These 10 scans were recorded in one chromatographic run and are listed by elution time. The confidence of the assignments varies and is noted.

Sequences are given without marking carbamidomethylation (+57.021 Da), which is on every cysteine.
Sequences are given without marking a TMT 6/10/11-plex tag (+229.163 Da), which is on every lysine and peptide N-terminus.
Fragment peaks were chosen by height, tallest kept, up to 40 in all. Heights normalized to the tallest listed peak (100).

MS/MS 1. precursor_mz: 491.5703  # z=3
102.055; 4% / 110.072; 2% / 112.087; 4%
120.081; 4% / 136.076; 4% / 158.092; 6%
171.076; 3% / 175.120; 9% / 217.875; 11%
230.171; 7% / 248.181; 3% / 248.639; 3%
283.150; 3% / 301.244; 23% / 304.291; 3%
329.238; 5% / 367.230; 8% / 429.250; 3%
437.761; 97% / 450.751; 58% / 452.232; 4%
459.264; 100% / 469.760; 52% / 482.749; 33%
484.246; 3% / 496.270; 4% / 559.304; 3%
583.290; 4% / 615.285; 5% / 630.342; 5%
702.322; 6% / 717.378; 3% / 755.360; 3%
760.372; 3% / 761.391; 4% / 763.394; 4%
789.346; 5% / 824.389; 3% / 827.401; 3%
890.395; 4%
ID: HESTSSYNYR (confidence 0.90)
Mods: only the fixed ones
Theoretical neutral mass: 1471.6895 Da
Precursor mass error: -0.3 ppm
Bond coverage: 8 of 9
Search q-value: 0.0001
From protein: Inositol 1,4,5-trisphosphate-gated calcium channel ITPR1 (Itpr1, P29994)
Organism: Rattus norvegicus
Precursor neutral mass: 1471.689 Da
Annotated peaks:
  102.055 immonium E
  110.072 immonium H
  112.087 immonium R-NH3
  136.076 immonium Y
  158.092 y1-NH3
  175.120 y1
  230.171 whole tag
  248.639 b2^2
  283.150 b3-H2O^2
  367.230 b1
  452.232 y3
  496.270 b2
  615.285 y4
  702.322 y5
  789.346 y6
  890.395 y7

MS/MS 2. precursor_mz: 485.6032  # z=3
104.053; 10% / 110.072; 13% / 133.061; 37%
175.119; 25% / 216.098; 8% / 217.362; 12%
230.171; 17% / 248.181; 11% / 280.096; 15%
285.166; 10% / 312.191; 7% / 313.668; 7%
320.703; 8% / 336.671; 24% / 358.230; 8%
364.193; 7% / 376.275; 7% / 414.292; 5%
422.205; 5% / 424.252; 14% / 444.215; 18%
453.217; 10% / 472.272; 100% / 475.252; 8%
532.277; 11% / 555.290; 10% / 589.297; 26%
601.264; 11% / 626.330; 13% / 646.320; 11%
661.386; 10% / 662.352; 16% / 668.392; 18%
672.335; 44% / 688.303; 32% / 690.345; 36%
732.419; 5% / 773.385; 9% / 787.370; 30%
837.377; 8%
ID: GHMAPAGNNK (confidence 0.90)
Mods: only the fixed ones
Theoretical neutral mass: 1453.7866 Da
Precursor mass error: +0.8 ppm
Bond coverage: 6 of 9
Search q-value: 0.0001
From protein: Exo/endonuclease G (Exog, A0ABK0LY75)
Organism: Rattus norvegicus
Precursor neutral mass: 1453.788 Da
Annotated peaks:
  104.053 immonium M
  110.072 immonium H
  230.171 whole tag
  313.668 b4^2
  376.275 y1
  424.252 b2
  555.290 b3
  626.330 b4
  661.386 y4
  732.419 y5

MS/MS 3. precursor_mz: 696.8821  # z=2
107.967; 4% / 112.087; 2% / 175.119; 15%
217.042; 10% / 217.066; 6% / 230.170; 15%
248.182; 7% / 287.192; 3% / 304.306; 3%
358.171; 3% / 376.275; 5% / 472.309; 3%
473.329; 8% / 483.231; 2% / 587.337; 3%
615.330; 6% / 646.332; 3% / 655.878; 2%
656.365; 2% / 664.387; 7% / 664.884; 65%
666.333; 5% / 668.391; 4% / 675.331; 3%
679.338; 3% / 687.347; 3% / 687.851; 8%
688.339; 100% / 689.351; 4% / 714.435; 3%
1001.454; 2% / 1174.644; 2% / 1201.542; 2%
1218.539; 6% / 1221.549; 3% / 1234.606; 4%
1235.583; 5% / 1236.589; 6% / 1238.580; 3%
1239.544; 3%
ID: GNVDM[+15.9949]SAPK (confidence 0.90)
Mods: oxidation on M5
Theoretical neutral mass: 1391.7484 Da
Precursor mass error: +0.9 ppm
Bond coverage: 4 of 8
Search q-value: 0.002
From protein: AHNAK nucleoprotein (Ahnak, A0ABK0LFP9)
Organism: Rattus norvegicus
Precursor neutral mass: 1391.750 Da
Annotated peaks:
  230.170 whole tag
  287.192 b1
  376.275 y1
  472.309 a3
  473.329 y2
  587.337 a4
  615.330 b4
  664.884 prec-CH4SO^2
  714.435 y5-CH4SO

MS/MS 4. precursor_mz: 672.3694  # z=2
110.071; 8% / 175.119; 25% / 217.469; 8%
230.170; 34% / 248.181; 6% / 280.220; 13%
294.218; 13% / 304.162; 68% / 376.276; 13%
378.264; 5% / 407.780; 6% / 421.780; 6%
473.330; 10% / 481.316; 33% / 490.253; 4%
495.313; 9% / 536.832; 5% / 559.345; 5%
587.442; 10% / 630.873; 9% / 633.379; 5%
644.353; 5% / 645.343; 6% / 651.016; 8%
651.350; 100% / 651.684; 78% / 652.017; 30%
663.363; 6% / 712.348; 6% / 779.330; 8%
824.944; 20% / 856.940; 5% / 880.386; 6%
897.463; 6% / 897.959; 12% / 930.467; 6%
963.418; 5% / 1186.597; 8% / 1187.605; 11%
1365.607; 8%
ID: MELHALSTGR (confidence 0.60)
Precursor neutral mass: 1342.724 Da
Annotated peaks:
  110.071 immonium H
  175.119 y1
  230.170 whole tag
  490.253 b2
  663.363 prec-H2O^2

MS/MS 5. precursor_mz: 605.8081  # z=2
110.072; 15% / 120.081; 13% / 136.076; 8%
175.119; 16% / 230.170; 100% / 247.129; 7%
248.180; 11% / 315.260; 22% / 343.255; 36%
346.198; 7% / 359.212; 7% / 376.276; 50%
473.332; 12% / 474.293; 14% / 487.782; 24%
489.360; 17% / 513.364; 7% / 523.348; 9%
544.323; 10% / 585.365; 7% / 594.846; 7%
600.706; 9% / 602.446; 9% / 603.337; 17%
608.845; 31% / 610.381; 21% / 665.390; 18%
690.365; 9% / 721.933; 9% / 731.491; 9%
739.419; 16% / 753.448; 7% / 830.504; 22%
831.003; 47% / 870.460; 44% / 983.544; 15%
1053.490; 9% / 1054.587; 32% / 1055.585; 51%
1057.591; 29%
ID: EYFYGFR (confidence 0.90)
Mods: only the fixed ones
Theoretical neutral mass: 1209.6021 Da
Precursor mass error: -0.4 ppm
Bond coverage: 2 of 6
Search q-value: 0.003
From protein: Polyribonucleotide 5'-hydroxyl-kinase Clp1 (Clp1, Q5PQL4)
Organism: Rattus norvegicus
Precursor neutral mass: 1209.602 Da
Annotated peaks:
  120.081 immonium F
  136.076 immonium Y
  175.119 y1
  230.170 whole tag
  359.212 b1

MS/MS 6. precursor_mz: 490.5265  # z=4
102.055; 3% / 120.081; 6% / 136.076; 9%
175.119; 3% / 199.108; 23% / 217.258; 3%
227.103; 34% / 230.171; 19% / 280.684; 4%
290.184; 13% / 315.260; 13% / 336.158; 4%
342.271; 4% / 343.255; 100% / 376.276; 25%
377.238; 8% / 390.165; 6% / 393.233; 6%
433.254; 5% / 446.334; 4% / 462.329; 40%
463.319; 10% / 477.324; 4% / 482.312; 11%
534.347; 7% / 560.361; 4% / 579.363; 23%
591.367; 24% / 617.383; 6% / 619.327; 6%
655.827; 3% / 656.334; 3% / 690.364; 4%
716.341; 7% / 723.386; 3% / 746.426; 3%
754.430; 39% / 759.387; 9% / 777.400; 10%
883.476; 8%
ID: DAGEGGLSLAIEGPSK (confidence 0.90)
Mods: only the fixed ones
Theoretical neutral mass: 1958.0726 Da
Precursor mass error: +2.2 ppm
Bond coverage: 5 of 15
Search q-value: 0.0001
From protein: Filamin A (Flna, A0A8I5ZV49)
Organism: Rattus norvegicus
Precursor neutral mass: 1958.077 Da
Annotated peaks:
  102.055 immonium E
  230.171 whole tag
  280.684 y3^2
  376.276 y1
  560.361 y3
  617.383 y4
  716.341 b6
  746.426 y5

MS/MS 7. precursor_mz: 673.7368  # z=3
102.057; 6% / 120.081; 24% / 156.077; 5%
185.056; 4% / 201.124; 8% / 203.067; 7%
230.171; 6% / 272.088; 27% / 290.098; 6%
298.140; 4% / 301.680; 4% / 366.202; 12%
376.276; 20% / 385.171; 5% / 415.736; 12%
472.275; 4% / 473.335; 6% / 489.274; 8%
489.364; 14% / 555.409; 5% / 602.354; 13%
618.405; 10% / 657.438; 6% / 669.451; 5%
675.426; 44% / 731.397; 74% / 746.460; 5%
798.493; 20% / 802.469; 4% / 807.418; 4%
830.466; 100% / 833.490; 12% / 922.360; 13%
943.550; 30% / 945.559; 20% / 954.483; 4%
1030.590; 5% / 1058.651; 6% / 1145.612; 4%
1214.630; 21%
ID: ILVNEFLQSQELK (confidence 0.99)
Mods: only the fixed ones
Theoretical neutral mass: 2018.1818 Da
Precursor mass error: +3.4 ppm
Bond coverage: 10 of 12
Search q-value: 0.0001
From protein: LOC687105 protein (Arhgef16, B2GUW2)
Organism: Rattus norvegicus
Precursor neutral mass: 2018.189 Da
Annotated peaks:
  120.081 immonium F
  230.171 whole tag
  376.276 y1
  472.275 y6-H2O^2
  489.364 y2
  555.409 b3
  602.354 y8-H2O^2
  618.405 y3
  669.451 b4
  746.460 y4
  798.493 b5
  830.466 y12-NH3^2
  833.490 y5
  943.550 y6-H2O
  945.559 b6
  1058.651 b7

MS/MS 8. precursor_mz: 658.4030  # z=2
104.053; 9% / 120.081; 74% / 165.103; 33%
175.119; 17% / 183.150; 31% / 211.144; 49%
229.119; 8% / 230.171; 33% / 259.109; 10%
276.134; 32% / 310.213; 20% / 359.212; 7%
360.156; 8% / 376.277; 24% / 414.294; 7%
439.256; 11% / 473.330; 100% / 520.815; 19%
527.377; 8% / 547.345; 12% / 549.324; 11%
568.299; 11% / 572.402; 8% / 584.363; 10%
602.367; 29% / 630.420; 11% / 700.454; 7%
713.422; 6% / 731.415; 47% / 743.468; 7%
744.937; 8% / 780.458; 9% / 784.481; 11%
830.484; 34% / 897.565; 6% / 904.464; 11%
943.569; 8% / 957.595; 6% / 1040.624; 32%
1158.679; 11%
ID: EAIVAALLMR (confidence 0.90)
Mods: only the fixed ones
Theoretical neutral mass: 1314.7896 Da
Precursor mass error: +1.4 ppm
Bond coverage: 4 of 9
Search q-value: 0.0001
From protein: Probable ATP-dependent RNA helicase DDX27 (Ddx27, B1H269)
Organism: Rattus norvegicus
Precursor neutral mass: 1314.791 Da
Annotated peaks:
  104.053 immonium M
  175.119 y1
  230.171 whole tag
  359.212 b1
  784.481 b6
  897.565 b7
  957.595 y9

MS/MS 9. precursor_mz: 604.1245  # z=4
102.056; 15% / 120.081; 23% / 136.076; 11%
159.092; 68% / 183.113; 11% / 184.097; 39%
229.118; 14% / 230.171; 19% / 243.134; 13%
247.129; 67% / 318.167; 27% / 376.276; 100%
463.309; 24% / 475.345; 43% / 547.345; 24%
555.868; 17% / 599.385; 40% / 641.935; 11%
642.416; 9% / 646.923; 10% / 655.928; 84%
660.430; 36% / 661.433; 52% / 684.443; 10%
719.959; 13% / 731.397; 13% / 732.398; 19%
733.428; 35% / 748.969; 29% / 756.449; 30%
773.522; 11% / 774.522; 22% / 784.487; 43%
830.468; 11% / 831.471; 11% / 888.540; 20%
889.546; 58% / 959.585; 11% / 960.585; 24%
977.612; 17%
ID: IKPVVDSLWALEEVK (confidence 0.99)
Mods: only the fixed ones
Theoretical neutral mass: 2412.4601 Da
Precursor mass error: +3.7 ppm
Bond coverage: 8 of 14
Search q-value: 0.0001
From protein: Vesicle amine transport 1-like (Vat1l, M0R3N4)
Organism: Rattus norvegicus
Precursor neutral mass: 2412.469 Da
Annotated peaks:
  102.056 immonium E
  159.092 immonium W
  229.118 EV internal
  230.171 whole tag
  243.134 LE internal
  376.276 y1
  475.345 y2
  555.868 b6^2
  599.385 b7^2
  646.923 b8-H2O^2
  655.928 b8^2
  733.428 y4
  748.969 b9^2
  784.487 b10^2

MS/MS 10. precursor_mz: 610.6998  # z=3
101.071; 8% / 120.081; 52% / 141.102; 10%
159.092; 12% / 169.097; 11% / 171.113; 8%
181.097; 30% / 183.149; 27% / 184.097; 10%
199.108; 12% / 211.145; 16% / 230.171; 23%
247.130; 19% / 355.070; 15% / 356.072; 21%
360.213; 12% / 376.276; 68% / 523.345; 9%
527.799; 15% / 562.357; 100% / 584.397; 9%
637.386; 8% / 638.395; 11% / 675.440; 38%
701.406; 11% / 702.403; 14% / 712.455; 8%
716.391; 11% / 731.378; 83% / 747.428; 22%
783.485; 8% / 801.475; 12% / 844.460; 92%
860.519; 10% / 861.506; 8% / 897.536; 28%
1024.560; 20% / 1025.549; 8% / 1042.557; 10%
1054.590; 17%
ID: DIGTDLPTLLWK (confidence 0.99)
Mods: only the fixed ones
Theoretical neutral mass: 1829.0704 Da
Precursor mass error: +3.9 ppm
Bond coverage: 6 of 11
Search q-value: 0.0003
Precursor neutral mass: 1829.078 Da
Annotated peaks:
  159.092 immonium W
  171.113 IG internal
  181.097 PT-H2O internal
  183.149 LP-CO internal
  199.108 PT internal
  211.145 LP internal
  230.171 whole tag
  376.276 y1
  562.357 y2
  675.440 y3
  731.378 b5
  844.460 b6
  1024.560 b8-H2O
  1042.557 b8

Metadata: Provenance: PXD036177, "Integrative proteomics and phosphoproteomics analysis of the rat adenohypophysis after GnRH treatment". This sample is of Rattus norvegicus origin. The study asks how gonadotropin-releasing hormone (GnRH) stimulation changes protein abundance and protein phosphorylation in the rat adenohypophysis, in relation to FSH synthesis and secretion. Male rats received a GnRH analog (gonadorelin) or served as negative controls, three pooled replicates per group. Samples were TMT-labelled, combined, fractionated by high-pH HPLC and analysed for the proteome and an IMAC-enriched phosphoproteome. Sample details: material: adenohypophysis; multiplexed conditions: negative control and GnRH (gonadorelin) treated. The protein sample was treated with trypsin for digestion. Run on Q Exactive HF, fragmented with HCD.